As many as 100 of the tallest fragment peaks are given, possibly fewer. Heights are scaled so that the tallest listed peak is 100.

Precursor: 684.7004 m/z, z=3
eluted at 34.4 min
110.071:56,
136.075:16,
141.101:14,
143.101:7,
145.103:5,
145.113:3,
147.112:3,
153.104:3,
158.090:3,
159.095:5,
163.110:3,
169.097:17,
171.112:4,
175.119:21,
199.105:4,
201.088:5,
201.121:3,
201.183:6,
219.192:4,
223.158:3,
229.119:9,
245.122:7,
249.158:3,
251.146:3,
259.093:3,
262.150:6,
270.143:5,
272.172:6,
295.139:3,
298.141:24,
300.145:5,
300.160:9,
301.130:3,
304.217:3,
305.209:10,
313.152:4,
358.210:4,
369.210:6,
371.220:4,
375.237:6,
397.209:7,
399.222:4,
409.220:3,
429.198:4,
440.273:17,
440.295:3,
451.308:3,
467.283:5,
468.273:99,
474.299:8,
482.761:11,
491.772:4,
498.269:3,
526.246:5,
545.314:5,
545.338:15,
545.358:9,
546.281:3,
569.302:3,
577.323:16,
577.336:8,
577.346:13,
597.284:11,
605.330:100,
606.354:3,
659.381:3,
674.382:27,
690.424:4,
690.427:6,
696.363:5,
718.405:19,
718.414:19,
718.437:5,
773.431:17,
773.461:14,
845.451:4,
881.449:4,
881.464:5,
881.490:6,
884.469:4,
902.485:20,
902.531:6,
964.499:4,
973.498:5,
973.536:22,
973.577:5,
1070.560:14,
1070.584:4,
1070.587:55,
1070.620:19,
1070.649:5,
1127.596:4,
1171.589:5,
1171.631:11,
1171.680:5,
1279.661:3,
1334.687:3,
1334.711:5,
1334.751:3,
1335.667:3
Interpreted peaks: 175.119 [y1] | 262.150 [y2] | 375.237 [y3] | 474.299 [y4] | 545.338 [y5] | 674.382 [y6] | 773.461 [y7] | 902.485 [y8] | 973.536 [y9] | 1070.584 [y10] | 1171.631 [y11] | 1334.687 [y12] | 468.273 [b1] | 605.330 [b2] | 718.414 [b3] | 881.490 [b4] | 491.772 [b5++] | 1279.661 [b8] | 158.090 [y1-NH3] | 245.122 [y2-NH3] | 358.210 [y3-NH3] | 884.469 [y8-H2O] | 577.323 [y11-H2O++] | 482.761 [b5-H2O++] | 440.273 [a1] | 577.336 [a2] | 690.424 [a3] | 141.101 [PA-CO internal] | 169.097 [PA internal] | 171.112 [AV internal] | 199.105 [TP internal] | 201.088 [AE internal] | 201.121 [IS internal] | 229.119 [EV internal] | 270.143 [TPA internal] | 298.141 [PAE internal] | 397.209 [PAEV internal] | 399.222 [VEAV internal] | 429.198 [AEVE internal] | 526.246 [PAEVE internal] | 597.284 [PAEVEA internal] | 110.071 [Imm-H] | 136.075 [Imm-Y] | 305.209 [whole tag]
Peptide call: (+304.21)-YHLYTPAEVEAVISR
How sure: high
Elemental formula: C87[13C]7H146N23[15N]O27
Theoretical neutral mass: 2051.0994 Da
Bond coverage: 14 of 14
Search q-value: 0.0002
Observed mass: 2051.079 Da

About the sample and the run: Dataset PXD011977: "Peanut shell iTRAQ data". The sample under study is from Arachis hypogaea. Peptides were generated by digestion with trypsin. The data come from TripleTOF 5600.